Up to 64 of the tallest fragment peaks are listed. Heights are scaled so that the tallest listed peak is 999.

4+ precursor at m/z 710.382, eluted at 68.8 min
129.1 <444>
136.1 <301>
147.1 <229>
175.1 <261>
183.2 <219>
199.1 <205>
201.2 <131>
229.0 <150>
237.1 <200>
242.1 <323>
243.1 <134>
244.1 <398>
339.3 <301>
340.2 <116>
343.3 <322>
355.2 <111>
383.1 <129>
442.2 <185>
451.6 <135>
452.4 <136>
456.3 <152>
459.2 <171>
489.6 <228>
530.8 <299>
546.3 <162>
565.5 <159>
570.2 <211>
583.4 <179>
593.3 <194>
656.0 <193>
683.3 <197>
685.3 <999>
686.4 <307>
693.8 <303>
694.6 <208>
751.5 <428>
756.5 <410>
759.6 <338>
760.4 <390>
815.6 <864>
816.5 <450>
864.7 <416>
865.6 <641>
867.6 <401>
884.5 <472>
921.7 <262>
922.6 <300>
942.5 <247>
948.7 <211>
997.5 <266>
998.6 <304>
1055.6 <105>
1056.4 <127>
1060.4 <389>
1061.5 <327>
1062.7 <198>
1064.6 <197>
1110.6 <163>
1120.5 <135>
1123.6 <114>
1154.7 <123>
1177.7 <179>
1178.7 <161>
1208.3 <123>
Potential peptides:
- AMHLDNHQLPTQDQVLLQAPIQLSK (90%)
Modified residues: none
Elemental formula: C124H204N36O38S
Cleavages seen: 10 of 24
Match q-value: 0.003
Protein match: ATP-binding cassette sub-family F member 3 (abcf3.L, Q5XHC9)
Residues: 71-95
Organism: Xenopus laevis
Observed mass: 2837.499 Da
Order not fixed by the main ion series: A1-L9, P10-Q12, P20-S24
Ions assigned:
mz,ion
147.1,y1
685.3,y6
343.3,y6²⁺
756.5,y7
884.5,y8
997.5,y9
1110.6,y10
1060.4,b9
530.8,b9²⁺
693.8,b12²⁺
751.5,b13²⁺
815.6,b14²⁺
864.7,b15²⁺
921.7,b16²⁺
129.1,y1-H2O
175.1,a2
686.4,y6 iso1
1061.5,b9 iso1

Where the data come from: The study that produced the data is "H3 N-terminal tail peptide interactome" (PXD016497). The sample analysed here came from Xenopus laevis. Sample details: material: egg extract; extract: biotinylated H3.3 N-terminal tail peptide pull-down, streptavidin beads. The peptides come from proteins digested with trypsin. Precursors were fragmented using HCD; instrument: Orbitrap Fusion. Expect fragment mass errors of up to 0.5 m/z.